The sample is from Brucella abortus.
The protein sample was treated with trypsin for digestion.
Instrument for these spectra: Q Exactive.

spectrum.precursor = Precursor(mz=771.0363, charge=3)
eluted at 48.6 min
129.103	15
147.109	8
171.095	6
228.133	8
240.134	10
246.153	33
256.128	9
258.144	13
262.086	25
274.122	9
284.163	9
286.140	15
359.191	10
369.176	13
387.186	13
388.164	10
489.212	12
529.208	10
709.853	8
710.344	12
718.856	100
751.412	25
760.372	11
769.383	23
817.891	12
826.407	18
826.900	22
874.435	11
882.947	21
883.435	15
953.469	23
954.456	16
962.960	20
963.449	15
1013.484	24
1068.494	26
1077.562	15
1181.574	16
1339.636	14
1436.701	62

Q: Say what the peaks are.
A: 718.86 is y13++, 1436.70 is y13, 1068.49 is y9, 262.09 is TC[Carbamidomethyl] internal, 751.41 is y6, 1013.48 is y18++, 953.47 is y8, 769.38 is y14++, 882.95 is y16++, 962.96 is y17++, 826.41 is y15++, 954.46 is y17-NH3++, 1181.57 is y10, 129.10 is y1-H2O, 286.14 is b3, 1339.64 is y12, 387.19 is b4, 369.18 is b4-H2O, 258.14 is a3, 489.21 is TC[Carbamidomethyl]LN internal, 710.34 is y13-NH3++, 817.89 is y15-NH3++, 874.44 is y16-NH3++, 760.37 is y14-H2O++, 359.19 is a4, 388.16 is C[Carbamidomethyl]LN internal, 529.21 is b5-H2O, 274.12 is C[Carbamidomethyl]L internal, 256.13 is TPG internal, 228.13 is LN internal, 709.85 is y13-H2O++

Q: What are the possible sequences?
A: N[Deamidated]GITC[Carbamidomethyl]LNTPGTIDSDYRGEVK, probability 0.98

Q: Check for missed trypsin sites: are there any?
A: Missed cleavages: 1; C-terminal to R17.

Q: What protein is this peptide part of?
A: Deoxyuridine 5'-triphosphate nucleotidohydrolase (dut, Q57BK5), residues 83 to 103.

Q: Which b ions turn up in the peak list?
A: b3 and b4.